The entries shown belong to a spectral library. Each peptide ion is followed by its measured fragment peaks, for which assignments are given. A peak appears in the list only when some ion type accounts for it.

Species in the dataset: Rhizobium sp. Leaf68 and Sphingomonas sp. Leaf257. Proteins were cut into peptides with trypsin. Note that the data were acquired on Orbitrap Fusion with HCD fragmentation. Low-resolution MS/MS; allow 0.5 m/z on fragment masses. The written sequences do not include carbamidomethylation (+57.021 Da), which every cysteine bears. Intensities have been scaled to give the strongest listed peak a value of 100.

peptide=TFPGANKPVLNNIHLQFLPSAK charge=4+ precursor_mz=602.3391
120.21		13 <imm F>
129.18		20 <y1-H2O+>
147.18		9 <y1+>
218.25		5 <y2+>
221.23		97 <a2+>
249.14		19 <b2+>
402.29		30 <y4+>
515.39		8 <y5+>
520.82		9 <y9++>
634.50		5 <y11++>
662.47		11 <y6+>
663.46		5 <y6+ isotope>
688.12		42 <y19+++>
691.53		12 <y12++>
720.48		100 <y20+++>
748.17		21 <y13++>
773.49		6 <y7-NH3+>
790.52		10 <y7+>
797.70		6 <y14++>
846.25		56 <y15++>
903.62		12 <y8+>
904.55		5 <y8+ isotope>
910.17		5 <y16++>
1040.61		10 <y9+>
1041.58		5 <y9+ isotope>
Confidence: near certain

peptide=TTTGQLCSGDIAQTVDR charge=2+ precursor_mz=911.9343
157.16		9 <y1-H2O+>
175.06		42 <y1+ or a2+>
185.17		16 <b2-H2O+>
203.10		21 <b2+>
286.11		31 <b3-H2O+>
290.11		34 <y2+>
343.07		8 <b4-H2O+>
389.19		25 <y3+>
471.16		16 <b5-H2O+>
489.16		24 <b5+>
490.27		63 <y4+>
491.32		18 <y4+ isotope>
584.25		29 <b6-H2O+>
602.23		18 <b6+>
618.30		49 <y5+>
619.39		9 <y5+ isotope>
689.42		100 <y6+>
690.38		14 <y6+ isotope>
802.46		50 <y7+>
803.30		16 <y7+ isotope>
811.08		15 <y15++>
917.47		24 <y8+>
974.47		50 <y9+>
975.55		20 <y9+ isotope>
1061.55		61 <y10+>
1062.51		16 <y10+ isotope>
1221.54		12 <y11+>
Confidence: near certain

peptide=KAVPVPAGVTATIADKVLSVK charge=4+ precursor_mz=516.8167
129.06		14 <y1-H2O+>
147.12		9 <y1+>
183.16		9 <b2-NH3+>
246.14		5 <y2+>
281.16		10 <b3-H2O+>
299.17		25 <b3+>
333.16		9 <y3+>
378.25		8 <b4-H2O+>
396.24		45 <b4+>
397.22		9 <b4+ isotope>
430.39		10 <y8++>
446.25		7 <y4+>
467.34		12 <a5+>
477.35		7 <b5-H2O+>
486.89		6 <y9++>
495.23		100 <b5+>
496.17		31 <b5+ isotope>
524.21		68 <y16+++>
537.51		14 <y10++>
545.40		13 <y5+>
547.21		11 <b12++>
614.36		6 <y12-H2O++>
623.54		38 <y12++>
673.53		7 <y6+>
701.63		44 <y14++>
720.46		13 <b8+>
727.94		5 <y15-H2O++>
737.24		30 <y15++>
776.46		6 <y16-H2O++>
785.74		30 <y16++>
788.49		6 <y7+>
859.55		23 <y8+>
860.58		9 <y8+ isotope>
972.61		8 <y9+>
1073.63		8 <y10+>
Confidence: near certain